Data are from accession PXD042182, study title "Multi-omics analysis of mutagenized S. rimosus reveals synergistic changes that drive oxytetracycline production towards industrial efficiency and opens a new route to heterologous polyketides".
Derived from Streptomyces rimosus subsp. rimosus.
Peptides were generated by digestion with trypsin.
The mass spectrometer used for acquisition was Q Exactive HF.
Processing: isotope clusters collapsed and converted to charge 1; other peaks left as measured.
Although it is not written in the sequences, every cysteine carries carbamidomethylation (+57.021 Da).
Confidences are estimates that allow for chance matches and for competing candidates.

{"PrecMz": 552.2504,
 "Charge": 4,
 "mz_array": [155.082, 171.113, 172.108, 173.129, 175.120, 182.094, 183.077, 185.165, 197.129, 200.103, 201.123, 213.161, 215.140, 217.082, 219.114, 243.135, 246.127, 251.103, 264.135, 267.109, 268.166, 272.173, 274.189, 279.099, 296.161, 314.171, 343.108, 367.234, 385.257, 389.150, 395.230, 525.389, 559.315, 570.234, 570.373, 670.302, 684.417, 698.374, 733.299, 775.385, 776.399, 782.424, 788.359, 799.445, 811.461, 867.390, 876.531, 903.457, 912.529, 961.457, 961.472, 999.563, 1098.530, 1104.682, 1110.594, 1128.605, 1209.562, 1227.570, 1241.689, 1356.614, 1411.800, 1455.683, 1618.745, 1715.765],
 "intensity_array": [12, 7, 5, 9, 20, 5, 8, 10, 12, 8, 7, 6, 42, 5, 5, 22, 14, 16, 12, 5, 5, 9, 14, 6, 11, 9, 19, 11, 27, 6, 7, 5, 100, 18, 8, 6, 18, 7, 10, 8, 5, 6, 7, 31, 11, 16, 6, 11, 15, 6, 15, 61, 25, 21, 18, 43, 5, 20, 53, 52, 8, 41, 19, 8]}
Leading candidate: QACLDYVEEHWTDMRPR - 99%
Modifications: only the fixed ones | Molecular formula: C94H140N28O30S2 | Mass error: -0.3 ppm | Intensity explained: 44% | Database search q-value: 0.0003 | Taxon: Streptomyces rimosus | Order taken from the database: Q1-A2, C3-L4, T12-D13, M14-R15
Peaks accounted for:
a2+ 172.11
y1+ 175.12
b2-H2O+ 182.09
b2-NH3+ 183.08
b2+ 200.10
int. TD 217.08
int. DY-CO 251.10
int. EH 267.11
y2+ 272.17
int. DY 279.10
b3-NH3+ 343.11
int. CLD 389.15
y4+ 559.32
b5-H2O+ 570.23
y10-NH3++ 670.30
b6-H2O+ 733.30
y6+ 775.39
y13++ 867.39
y7+ 961.47
y8+ 1098.53
y9-H2O+ 1209.56
y9+ 1227.57
y10+ 1356.61
y11+ 1455.68
y12+ 1618.75
y13-H2O+ 1715.77